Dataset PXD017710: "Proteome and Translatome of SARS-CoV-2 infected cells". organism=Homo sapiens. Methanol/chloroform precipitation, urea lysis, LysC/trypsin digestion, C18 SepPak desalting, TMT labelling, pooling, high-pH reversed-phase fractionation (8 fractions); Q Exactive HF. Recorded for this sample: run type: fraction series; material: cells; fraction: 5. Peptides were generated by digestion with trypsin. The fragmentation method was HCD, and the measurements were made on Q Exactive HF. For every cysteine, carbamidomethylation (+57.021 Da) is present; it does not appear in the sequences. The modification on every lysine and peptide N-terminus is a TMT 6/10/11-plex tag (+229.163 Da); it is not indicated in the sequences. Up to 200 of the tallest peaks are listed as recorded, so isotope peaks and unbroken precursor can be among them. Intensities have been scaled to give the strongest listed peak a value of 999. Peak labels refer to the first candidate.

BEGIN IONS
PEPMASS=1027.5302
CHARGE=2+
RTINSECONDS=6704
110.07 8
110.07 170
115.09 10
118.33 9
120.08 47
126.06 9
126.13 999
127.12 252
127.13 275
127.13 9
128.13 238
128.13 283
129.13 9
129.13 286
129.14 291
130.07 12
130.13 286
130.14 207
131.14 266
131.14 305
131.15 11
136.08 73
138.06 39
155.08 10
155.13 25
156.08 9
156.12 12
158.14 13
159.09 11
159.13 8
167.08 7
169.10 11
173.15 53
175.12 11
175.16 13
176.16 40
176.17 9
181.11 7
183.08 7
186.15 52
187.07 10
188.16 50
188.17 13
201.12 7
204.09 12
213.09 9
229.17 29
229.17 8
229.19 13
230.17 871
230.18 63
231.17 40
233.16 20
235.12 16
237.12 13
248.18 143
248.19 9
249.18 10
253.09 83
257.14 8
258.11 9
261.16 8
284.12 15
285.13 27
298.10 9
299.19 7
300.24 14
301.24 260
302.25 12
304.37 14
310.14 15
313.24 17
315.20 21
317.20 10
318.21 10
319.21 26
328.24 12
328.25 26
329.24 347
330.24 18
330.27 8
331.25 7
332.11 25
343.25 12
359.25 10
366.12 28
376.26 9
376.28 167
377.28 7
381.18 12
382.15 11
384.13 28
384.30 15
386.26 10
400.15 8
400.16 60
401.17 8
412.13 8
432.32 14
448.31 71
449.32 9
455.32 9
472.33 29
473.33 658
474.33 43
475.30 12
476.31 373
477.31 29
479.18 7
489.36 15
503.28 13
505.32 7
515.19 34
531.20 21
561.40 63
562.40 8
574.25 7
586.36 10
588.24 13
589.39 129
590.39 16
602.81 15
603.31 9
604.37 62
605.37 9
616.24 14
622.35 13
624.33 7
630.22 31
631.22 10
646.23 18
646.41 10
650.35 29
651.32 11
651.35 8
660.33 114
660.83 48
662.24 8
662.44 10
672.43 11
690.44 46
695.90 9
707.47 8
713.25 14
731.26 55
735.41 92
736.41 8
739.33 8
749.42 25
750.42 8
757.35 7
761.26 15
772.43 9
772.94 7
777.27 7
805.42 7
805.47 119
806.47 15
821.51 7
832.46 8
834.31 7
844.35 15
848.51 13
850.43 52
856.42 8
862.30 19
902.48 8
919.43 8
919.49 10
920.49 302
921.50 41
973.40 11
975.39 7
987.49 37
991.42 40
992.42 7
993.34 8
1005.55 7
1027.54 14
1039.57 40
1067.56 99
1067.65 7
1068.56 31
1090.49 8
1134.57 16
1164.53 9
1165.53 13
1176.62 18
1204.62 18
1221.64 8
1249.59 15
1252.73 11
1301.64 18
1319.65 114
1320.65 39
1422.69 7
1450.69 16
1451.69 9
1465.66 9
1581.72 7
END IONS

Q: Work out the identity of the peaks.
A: 376.28 [y1 +K] | 473.33 [y2 +P] | 604.37 [y3 +M] | 735.41 [y4 +M] | 850.43 [y5 +D] | 987.49 [y6 +H] | 1134.57 [y7 +F] | 1249.59 [y8 +D] | 1465.66 [y10 +TD] | 329.24 [b1 +V] | 476.31 [b2 +F] | 589.39 [b3 +I] | 690.44 [b4 +T] | 805.47 [b5 +D] | 920.49 [b6 +D] | 1067.56 [b7 +F] | 1204.62 [b8 +H] | 602.81 [b8++] | 1319.65 [b9 +D] | 660.33 [b9++] | 1450.69 [b10 +M] | 1581.72 [b11 +M] | 359.25 [y1-NH3] | 455.32 [y2-H2O] | 586.36 [y3-H2O] | 672.43 [b4-H2O] | 902.48 [b6-H2O] | 1301.64 [b9-H2O] | 651.32 [b9-H2O++] | 301.24 [a1] | 448.31 [a2] | 561.40 [a3] | 662.44 [a4] | 1039.57 [a7] | 1176.62 [a8] | 1422.69 [a10] | 233.16 [int(FI-CO)] | 253.09 [int(HD)] | 257.14 [int(FH-CO)] | 261.16 [int(FI)] | 285.13 [int(FH)] | 332.11 [int(TDD)] | 384.13 [int(HDM)] | 400.16 [int(DFH)] | 479.18 [int(TDDF)] | 515.19 [int(DDFH)] | 531.20 [int(FHDM)] | 110.07 [immonium H] | 120.08 [immonium F] | 230.17 [cleaved tag] | 126.13 [reporter ion] | 127.12 [reporter ion] | 127.13 [reporter ion] | 127.13 [reporter ion] | 128.13 [reporter ion] | 128.13 [reporter ion] | 129.13 [reporter ion] | 129.13 [reporter ion] | 129.14 [reporter ion] | 130.13 [reporter ion] | 130.14 [reporter ion] | 131.14 [reporter ion] | 131.14 [reporter ion] | 131.15 [reporter ion] | 231.17 [cleaved tag isotope] | 302.25 [a1 isotope] | 330.24 [b1 isotope] | 377.28 [y1 isotope] | 401.17 [int(DFH) isotope] | 449.32 [a2 isotope] | 474.33 [y2 isotope] | 477.31 [b2 isotope] | 562.40 [a3 isotope] | 590.39 [b3 isotope] | 603.31 [b8++ isotope] | 605.37 [y3 isotope] | 660.83 [b9++ isotope] | 736.41 [y4 isotope] | 806.47 [b5 isotope] | 921.50 [b6 isotope] | 1068.56 [b7 isotope] | 1320.65 [b9 isotope] | 1451.69 [b10 isotope]

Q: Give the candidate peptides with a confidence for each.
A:
1. VFITDDFHDMMPK, probability 99%

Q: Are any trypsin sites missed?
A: No missed cleavages.